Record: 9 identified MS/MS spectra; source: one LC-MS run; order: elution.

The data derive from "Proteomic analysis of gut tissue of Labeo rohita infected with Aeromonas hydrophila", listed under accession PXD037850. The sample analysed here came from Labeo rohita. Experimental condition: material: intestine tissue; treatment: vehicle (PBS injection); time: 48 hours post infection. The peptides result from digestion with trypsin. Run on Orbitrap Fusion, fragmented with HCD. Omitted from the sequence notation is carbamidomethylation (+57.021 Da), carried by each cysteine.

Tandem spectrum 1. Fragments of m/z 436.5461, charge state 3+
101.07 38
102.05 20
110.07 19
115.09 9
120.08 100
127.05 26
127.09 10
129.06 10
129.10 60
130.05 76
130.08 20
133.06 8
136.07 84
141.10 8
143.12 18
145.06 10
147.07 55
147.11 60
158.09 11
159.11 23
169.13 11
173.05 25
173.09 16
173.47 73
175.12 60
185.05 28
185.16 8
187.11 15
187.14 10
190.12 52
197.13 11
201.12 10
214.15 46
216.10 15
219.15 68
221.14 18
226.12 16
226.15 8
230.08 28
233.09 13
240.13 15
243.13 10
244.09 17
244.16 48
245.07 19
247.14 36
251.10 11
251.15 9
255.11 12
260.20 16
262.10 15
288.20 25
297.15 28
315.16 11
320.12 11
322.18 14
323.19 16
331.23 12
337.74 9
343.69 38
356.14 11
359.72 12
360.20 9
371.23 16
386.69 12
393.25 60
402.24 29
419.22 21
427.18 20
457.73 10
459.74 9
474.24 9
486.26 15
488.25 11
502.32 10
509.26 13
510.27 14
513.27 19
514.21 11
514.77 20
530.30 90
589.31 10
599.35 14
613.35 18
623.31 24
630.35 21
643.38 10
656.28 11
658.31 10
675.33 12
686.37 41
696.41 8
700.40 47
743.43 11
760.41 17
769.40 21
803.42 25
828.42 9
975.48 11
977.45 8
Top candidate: KKNDIFGDGADQ, confident, 99%
Share of listed intensity explained: 21%
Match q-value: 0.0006
Measured neutral mass: 1306.616 Da
Order not fixed by the main ion series: N3-D4, F6-G7
Peak assignments: 120.08 [imm(F)], 130.05 [y1-NH3], 129.10 [b2^2], 147.07 [y1], 101.07 [imm(Q)], 803.42 [b7], 514.77 [b10-H2O^2], 245.07 [y2-NH3], 244.09 [y2-H2O], 262.10 [y2], 486.26 [b4], 599.35 [b5], 488.25 [b9^2], 975.48 [b9], 129.06 [y1-H2O], 459.74 [b8^2]

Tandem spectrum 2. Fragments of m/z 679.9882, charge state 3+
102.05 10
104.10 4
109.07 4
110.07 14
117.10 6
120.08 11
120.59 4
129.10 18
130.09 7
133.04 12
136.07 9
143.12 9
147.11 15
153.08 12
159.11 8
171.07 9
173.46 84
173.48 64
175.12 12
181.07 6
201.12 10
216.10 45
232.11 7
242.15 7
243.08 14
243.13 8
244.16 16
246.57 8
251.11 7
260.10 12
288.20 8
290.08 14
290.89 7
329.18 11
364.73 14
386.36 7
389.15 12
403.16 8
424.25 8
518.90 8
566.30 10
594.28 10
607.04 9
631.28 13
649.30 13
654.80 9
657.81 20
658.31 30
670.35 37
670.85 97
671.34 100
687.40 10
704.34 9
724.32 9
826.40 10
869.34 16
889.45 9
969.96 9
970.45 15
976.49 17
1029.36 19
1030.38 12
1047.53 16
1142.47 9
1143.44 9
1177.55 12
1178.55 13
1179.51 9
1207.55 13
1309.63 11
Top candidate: VCELEVTCASSDSVEKPK, confident, 99%
Share of listed intensity explained: 19%
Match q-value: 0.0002
Measured neutral mass: 2036.943 Da
Order not fixed by the main ion series: V1-C2, L4-E5, S11-D12, S13-K16
Peak assignments: 129.10 [y1-H2O], 976.49 [y9], 244.16 [y2], 1047.53 [y10], 147.11 [y1], 1207.55 [y11], 631.28 [b5], 260.10 [b2], 389.15 [b3], 133.04 [imm(C(cam))], 102.05 [imm(E)], 687.40 [y6], 889.45 [y8], 704.34 [y13^2], 654.80 [y12^2], 232.11 [a2], 242.15 [y4-H2O^2], 130.09 [y1-NH3]

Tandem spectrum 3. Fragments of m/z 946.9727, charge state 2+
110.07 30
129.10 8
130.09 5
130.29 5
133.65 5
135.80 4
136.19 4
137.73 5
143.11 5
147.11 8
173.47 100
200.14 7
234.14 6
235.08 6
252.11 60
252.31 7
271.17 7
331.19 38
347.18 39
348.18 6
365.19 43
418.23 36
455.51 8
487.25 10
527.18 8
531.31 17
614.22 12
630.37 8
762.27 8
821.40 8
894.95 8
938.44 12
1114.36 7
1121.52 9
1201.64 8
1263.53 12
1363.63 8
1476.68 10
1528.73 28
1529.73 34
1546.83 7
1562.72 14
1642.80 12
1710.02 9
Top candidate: HNLPDDNEAGSLVISPSK, confident, 99%
Share of listed intensity explained: 57%
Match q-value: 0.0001
From protein: pancreatic elastase II (ROHU_014834, A0A498NSI9)
Taxon: Labeo rohita
Measured neutral mass: 1891.931 Da
Order not fixed by the main ion series: H1-N2, P4-D6, N7-L12
Peak assignments: 252.11 [b2], 365.19 [b3], 347.18 [b3-H2O], 331.19 [y3], 418.23 [y4], 1529.73 [y15 isotope], 110.07 [imm(H)], 1528.73 [y15], 531.31 [y5], 1562.72 [b15], 938.44 [p-NH3^2], 630.37 [y6], 1201.64 [y12], 147.11 [y1], 129.10 [y1-H2O], 234.14 [y2], 130.09 [y1-NH3]

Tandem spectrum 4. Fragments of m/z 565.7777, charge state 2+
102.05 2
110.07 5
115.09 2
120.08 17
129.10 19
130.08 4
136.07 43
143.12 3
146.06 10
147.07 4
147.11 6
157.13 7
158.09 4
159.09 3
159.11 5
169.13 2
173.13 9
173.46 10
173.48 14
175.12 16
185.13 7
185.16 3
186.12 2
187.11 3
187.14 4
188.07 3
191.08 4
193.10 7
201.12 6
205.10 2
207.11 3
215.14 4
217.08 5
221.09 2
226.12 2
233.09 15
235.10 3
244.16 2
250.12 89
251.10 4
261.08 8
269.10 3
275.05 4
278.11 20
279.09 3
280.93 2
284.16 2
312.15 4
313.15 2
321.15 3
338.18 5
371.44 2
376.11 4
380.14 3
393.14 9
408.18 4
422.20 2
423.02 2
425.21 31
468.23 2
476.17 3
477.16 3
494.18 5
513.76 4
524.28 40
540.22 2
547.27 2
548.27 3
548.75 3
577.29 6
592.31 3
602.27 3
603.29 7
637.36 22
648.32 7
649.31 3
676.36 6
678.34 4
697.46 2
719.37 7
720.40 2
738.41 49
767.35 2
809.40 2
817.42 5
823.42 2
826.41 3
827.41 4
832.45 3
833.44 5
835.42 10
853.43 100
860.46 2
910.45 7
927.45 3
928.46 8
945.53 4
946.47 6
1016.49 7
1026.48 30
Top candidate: NYDTLVSYR, confident, 99%
Share of listed intensity explained: 59%
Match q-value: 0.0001
Measured neutral mass: 1129.541 Da
Order not fixed by the main ion series: none
Peak assignments: 853.43 [y7], 250.12 [a2], 738.41 [y6], 136.07 [imm(Y)], 524.28 [y4], 425.21 [y3], 637.36 [y5], 278.11 [b2], 175.12 [y1], 835.42 [y7-H2O], 393.14 [b3], 261.08 [b2-NH3], 1016.49 [y8], 217.08 [internal DT], 494.18 [b4], 159.11 [internal VS-CO], 338.18 [y2], 408.18 [y3-NH3], 376.11 [b3-NH3], 215.14 [internal TL], 187.14 [internal TL-CO], 158.09 [y1-NH3], 380.14 [internal YDT], 187.11 [internal VS], 477.16 [b4-NH3], 279.09 [internal YD], 476.17 [b4-H2O], 321.15 [y2-NH3], 720.40 [y6-H2O]

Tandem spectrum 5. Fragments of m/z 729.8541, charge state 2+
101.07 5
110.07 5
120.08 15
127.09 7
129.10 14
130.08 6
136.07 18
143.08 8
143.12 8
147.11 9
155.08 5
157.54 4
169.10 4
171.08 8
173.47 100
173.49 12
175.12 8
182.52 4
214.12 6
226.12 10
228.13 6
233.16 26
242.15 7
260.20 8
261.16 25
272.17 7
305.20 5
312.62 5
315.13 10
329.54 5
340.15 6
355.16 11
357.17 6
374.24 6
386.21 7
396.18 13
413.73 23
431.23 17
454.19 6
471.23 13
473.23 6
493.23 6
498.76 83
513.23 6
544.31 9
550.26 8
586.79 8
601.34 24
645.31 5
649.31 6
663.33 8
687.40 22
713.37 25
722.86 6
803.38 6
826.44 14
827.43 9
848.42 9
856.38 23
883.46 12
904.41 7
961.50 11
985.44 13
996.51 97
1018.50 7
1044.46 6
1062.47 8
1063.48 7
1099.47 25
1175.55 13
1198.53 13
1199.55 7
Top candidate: IFVNEGSYYNPR, confident, 99%
Share of listed intensity explained: 18%
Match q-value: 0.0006
From protein: EMILIN-1 (H4Q32_010834, A0ABQ8LU59)
Taxon: Labeo rohita
Measured neutral mass: 1457.694 Da
Order not fixed by the main ion series: I1-F2, G6-Y9
Peak assignments: 233.16 [a2], 1099.47 [y9], 261.16 [b2], 856.38 [y7], 136.07 [imm(Y)], 120.08 [imm(F)], 985.44 [y8], 1198.53 [y10], 175.12 [y1], 386.21 [y3], 272.17 [y2]

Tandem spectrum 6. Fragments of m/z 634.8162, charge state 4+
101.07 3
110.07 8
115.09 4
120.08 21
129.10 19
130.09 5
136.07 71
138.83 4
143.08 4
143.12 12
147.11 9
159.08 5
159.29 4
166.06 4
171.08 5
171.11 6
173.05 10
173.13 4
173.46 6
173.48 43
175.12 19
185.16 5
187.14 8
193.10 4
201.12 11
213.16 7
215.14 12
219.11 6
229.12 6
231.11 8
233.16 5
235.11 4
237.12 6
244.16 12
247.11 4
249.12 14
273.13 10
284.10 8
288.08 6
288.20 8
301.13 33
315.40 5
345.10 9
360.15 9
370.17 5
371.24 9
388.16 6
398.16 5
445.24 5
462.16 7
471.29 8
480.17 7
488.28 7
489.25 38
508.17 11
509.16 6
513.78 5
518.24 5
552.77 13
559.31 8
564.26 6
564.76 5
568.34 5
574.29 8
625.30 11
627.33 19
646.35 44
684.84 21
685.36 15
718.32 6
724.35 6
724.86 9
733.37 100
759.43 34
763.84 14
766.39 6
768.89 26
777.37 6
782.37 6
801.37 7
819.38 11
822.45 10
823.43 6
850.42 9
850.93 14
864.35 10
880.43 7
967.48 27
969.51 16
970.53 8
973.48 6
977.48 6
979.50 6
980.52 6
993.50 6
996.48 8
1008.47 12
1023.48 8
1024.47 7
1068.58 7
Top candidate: EFTITGSTYAPDGQVFHEGKPVR, fairly confident, 90%
Share of listed intensity explained: 40%
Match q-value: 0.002
From protein: Calcium-transporting ATPase (ROHU_016228, A0A498NKL7)
Taxon: Labeo rohita
Measured neutral mass: 2535.236 Da
Order not fixed by the main ion series: E1-I4, T5-T8, G13-Q14, H17-K20, P21-V22
Peak assignments: 733.37 [y13^2], 136.07 [imm(Y)], 489.25 [y13^3], 768.89 [y14^2], 120.08 [imm(F)], 684.84 [y12^2], 627.33 [y11^2], 175.12 [y1], 969.51 [y8], 850.93 [y15^2 isotope], 249.12 [a2], 819.38 [b8-H2O], 822.45 [y7], 371.24 [y3], 850.42 [y15^2], 360.15 [b3-H2O], 724.86 [y13-NH3^2], 1023.48 [y19^2], 110.07 [imm(H)], 574.29 [b5-H2O], 1068.58 [y9], 718.32 [b7-H2O], 398.16 [internal PDGQ], 101.07 [imm(Q)]

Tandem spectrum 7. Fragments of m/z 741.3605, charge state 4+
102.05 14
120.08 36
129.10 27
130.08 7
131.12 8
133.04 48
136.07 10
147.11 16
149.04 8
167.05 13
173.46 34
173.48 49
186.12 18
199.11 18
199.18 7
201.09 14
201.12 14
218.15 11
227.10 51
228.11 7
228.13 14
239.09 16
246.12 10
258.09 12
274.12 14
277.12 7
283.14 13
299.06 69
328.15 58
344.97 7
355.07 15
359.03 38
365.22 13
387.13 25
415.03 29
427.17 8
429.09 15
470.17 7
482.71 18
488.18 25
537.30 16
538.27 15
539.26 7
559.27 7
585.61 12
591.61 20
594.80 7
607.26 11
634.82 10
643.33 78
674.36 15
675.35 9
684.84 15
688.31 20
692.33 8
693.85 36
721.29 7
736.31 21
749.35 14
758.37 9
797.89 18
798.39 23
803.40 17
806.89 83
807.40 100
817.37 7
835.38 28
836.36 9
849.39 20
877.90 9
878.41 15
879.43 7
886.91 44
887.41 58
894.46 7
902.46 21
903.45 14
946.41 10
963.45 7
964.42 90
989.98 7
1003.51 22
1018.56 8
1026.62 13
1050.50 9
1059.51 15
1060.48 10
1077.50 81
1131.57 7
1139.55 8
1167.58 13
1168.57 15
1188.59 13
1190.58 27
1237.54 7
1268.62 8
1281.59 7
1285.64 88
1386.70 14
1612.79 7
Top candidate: DLKSDEFELICPETPGQTVEHTAFAK, confident, 99%
Share of listed intensity explained: 71%
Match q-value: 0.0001
Measured neutral mass: 2961.413 Da
Order not fixed by the main ion series: D1-D5, T22-A23
Peak assignments: 807.40 [y15^2 isotope], 964.42 [b8], 1285.64 [y12], 806.89 [y15^2], 1077.50 [b9], 643.33 [y12^2], 328.15 [internal PET], 887.41 [y16^2 isotope], 227.10 [internal PE], 133.04 [imm(C(cam))], 886.91 [y16^2], 693.85 [y13^2], 120.08 [imm(F)], 835.38 [b7], 1190.58 [b10], 129.10 [y1-H2O], 387.13 [internal CPE], 488.18 [internal CPET], 798.39 [y15-NH3^2], 1003.51 [y9], 902.46 [y8], 591.61 [y16^3], 688.31 [b6], 199.11 [internal TP], 797.89 [y15-H2O^2], 482.71 [b8^2], 803.40 [y7], 537.30 [y5], 147.11 [y1], 684.84 [y13-H2O^2], 878.41 [y16-NH3^2], 538.27 [y15^3], 674.36 [y6], 102.05 [imm(E)], 201.12 [a2], 749.35 [y14-H2O^2], 274.12 [internal IC], 1386.70 [y13], 1188.59 [y11], 283.14 [internal PGQ], 365.22 [y3], 258.09 [internal CP], 218.15 [y2], 246.12 [internal IC-CO], 1060.48 [b9-NH3], 634.82 [y12-NH3^2], 946.41 [b8-H2O], 877.90 [y16-H2O^2], 758.37 [y14^2], 1268.62 [y12-NH3], 817.37 [b7-H2O], 1131.57 [y10], 559.27 [b5], 539.26 [b9^2], 130.08 [y1-NH3], 1612.79 [y15], 277.12 [internal EF], 594.80 [y11^2]

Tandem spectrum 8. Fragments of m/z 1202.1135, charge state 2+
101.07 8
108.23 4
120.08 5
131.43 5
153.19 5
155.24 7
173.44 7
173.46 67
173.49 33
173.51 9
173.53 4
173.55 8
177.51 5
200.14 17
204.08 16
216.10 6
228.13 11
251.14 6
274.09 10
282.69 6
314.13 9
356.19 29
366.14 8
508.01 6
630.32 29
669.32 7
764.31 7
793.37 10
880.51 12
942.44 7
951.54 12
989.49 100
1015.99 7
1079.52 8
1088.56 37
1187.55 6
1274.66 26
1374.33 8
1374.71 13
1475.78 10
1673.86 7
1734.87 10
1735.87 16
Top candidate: NLQPDTPYTVSVVPVYPATEGR, fairly confident, 90%
Share of listed intensity explained: 52%
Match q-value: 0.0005
Measured neutral mass: 2402.212 Da
Order not fixed by the main ion series: N1-L2, P4-T6, P7-V10, S11-V12, P14-V15, P17-R22
Peak assignments: 989.49 [y9], 1088.56 [y10], 630.32 [y6], 356.19 [b3], 1274.66 [y12], 200.14 [a2], 1735.87 [y16 isotope], 228.13 [b2], 793.37 [y7], 1734.87 [y16], 314.13 [internal PDT], 1079.52 [y20-H2O^2], 101.07 [imm(Q)], 1015.99 [y19-NH3^2], 669.32 [b6]

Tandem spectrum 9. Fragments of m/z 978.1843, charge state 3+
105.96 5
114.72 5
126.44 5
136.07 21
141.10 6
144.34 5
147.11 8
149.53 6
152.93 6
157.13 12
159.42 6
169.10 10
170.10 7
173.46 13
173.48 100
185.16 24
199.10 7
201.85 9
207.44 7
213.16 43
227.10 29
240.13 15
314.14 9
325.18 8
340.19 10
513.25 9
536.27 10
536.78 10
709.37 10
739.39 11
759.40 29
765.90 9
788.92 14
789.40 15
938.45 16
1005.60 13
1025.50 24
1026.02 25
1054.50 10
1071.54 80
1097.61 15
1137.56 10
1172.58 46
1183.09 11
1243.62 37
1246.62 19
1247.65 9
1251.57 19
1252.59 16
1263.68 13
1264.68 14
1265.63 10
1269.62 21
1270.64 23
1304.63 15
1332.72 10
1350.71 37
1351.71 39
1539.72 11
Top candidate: LVIPTRDPLEESPEIATPTNPAAEMLK, fairly confident, 90%
Share of listed intensity explained: 51%
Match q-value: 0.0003
From protein: Tensin-1 isoform X3 (ROHU_023035, A0A498MRY7)
Taxon: Labeo rohita
Measured neutral mass: 2931.531 Da
Order not fixed by the main ion series: L1-V2, I3-L9, P13-E14, P18-N20, P21-L26
Peak assignments: 1071.54 [y10], 1172.58 [y11], 213.16 [b2], 1351.71 [b12 isotope], 1350.71 [b12], 1243.62 [y12], 759.40 [y7], 227.10 [internal PE], 185.16 [a2], 1246.62 [y23-H2O^2], 240.13 [internal PAA], 1264.68 [b11 isotope], 788.92 [b14^2], 1005.60 [b9], 1263.68 [b11], 169.10 [internal PA], 536.78 [y10^2 isotope], 536.27 [y10^2], 1054.50 [y10-NH3], 1332.72 [b12-H2O], 147.11 [y1], 199.10 [internal PT], 141.10 [internal PA-CO]